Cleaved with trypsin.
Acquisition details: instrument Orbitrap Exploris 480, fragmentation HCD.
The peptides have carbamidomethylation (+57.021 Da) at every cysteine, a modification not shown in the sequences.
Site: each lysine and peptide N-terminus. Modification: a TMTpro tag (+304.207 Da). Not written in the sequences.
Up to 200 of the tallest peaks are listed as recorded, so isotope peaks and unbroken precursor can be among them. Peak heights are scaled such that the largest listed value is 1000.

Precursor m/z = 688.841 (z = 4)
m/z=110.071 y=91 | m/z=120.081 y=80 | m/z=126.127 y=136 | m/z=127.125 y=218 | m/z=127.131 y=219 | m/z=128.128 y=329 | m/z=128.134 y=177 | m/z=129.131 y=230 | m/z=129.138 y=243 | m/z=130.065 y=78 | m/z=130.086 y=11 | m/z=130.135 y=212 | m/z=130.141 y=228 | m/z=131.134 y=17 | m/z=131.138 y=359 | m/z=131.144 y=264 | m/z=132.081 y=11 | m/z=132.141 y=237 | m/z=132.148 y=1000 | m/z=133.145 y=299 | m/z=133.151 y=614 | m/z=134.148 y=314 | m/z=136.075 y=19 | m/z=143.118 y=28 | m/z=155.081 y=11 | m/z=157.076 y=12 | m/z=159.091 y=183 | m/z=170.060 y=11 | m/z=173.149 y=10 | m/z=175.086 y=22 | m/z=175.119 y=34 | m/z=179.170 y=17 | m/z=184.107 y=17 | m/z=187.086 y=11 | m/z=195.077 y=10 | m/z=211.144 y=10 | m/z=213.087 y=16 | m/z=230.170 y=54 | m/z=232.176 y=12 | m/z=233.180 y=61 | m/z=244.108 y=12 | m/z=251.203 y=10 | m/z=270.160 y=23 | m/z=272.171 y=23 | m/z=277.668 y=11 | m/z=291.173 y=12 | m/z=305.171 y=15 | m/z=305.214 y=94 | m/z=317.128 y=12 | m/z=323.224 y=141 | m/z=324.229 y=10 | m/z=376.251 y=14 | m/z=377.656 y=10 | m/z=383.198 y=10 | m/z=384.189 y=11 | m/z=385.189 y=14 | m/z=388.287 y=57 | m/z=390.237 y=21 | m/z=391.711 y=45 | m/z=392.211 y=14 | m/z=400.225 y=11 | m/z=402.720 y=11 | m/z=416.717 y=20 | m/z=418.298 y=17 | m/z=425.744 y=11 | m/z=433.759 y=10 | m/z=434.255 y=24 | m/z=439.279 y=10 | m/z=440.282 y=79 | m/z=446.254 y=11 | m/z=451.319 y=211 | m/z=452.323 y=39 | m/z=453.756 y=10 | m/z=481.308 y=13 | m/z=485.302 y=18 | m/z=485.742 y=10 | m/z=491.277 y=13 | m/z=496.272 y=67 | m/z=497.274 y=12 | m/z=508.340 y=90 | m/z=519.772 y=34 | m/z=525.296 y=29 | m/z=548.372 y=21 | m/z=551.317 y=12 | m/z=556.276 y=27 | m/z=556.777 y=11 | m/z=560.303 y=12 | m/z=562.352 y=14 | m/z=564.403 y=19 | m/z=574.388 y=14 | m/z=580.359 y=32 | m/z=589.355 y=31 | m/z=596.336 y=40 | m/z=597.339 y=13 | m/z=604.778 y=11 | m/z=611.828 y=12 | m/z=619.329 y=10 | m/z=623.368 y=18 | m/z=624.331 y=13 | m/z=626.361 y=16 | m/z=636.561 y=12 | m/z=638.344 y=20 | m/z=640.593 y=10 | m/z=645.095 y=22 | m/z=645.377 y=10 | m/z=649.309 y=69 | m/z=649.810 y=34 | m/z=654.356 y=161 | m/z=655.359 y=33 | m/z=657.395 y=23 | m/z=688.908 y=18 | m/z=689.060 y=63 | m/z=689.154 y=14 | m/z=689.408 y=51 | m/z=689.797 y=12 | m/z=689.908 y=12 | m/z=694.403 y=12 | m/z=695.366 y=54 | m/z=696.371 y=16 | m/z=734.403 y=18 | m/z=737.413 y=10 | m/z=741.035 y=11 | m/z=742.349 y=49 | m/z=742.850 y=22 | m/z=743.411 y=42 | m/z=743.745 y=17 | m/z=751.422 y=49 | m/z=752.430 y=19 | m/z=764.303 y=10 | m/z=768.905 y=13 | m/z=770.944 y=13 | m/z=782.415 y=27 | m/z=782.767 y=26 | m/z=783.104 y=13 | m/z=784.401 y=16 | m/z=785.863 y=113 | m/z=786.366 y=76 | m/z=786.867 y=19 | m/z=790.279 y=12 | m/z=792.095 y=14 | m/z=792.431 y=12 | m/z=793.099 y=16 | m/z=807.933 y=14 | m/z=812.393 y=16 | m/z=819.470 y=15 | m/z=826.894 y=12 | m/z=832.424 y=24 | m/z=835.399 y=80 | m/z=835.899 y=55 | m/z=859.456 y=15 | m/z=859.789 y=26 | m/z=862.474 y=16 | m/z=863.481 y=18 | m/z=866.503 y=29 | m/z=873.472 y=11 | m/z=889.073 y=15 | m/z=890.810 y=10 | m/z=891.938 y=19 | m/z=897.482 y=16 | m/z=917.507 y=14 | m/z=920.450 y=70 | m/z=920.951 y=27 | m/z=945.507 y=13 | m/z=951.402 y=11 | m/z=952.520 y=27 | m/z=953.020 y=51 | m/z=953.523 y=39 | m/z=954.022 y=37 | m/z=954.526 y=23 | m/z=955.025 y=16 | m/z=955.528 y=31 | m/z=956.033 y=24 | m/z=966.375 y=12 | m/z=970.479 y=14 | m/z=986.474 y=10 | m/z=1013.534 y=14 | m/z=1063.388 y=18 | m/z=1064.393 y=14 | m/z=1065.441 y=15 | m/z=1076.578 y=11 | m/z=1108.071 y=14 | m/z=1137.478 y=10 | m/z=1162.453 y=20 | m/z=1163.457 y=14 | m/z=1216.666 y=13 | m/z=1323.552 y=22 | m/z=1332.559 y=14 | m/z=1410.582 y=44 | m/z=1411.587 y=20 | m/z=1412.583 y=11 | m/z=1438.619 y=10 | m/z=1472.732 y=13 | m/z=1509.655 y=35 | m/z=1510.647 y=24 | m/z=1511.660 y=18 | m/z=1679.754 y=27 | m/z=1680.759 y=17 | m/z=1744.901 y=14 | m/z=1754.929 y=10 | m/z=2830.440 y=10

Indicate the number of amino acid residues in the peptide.
Residue count: 18.

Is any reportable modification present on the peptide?
Nope.

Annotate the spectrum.
tag reporter (126.127) | tag reporter (127.125) | tag reporter (127.131) | tag reporter (128.128) | tag reporter (128.134) | tag reporter (129.131) | tag reporter (129.138) | tag reporter (130.135) | tag reporter (130.141) | tag reporter (131.134) | tag reporter (131.138) | tag reporter (131.144) | tag reporter (132.141) | tag reporter (132.148) | tag reporter (133.145) | tag reporter (133.151) | tag reporter (134.148) | imm. Y (136.075) | imm. W (159.091) | whole tag (305.214) | internal QMG (317.128) | y4++ (390.237) | y1+ (451.319) | y1+ isotope (452.323) | y2+ (508.340) | y7++ (556.276) | y7++ isotope (556.777) | y3+ (623.368) | a2+ (626.361) | y9++ (649.309) | y9++ isotope (649.810) | b2+ (654.356) | b2+ isotope (655.359) | y10++ (742.349) | y10++ isotope (742.850) | b3+ (782.415) | y11++ (785.863) | y11++ isotope (786.366) | y11++ 2nd isotope (786.867) | y12++ (835.399) | y12++ isotope (835.899) | y13++ (891.938) | y14++ (920.450) | y14++ isotope (920.951) | b5+ (970.479)

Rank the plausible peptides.
WYQMGIVSWGEGCDRDGK [99%]

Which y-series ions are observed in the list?
y1, y2, y3, y4, y7, y9, y10, y11, y12, y13 and y14.

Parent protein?
Prothrombin (F2, P00734), residues 582 to 599 (other genes whose proteins hold it: 1).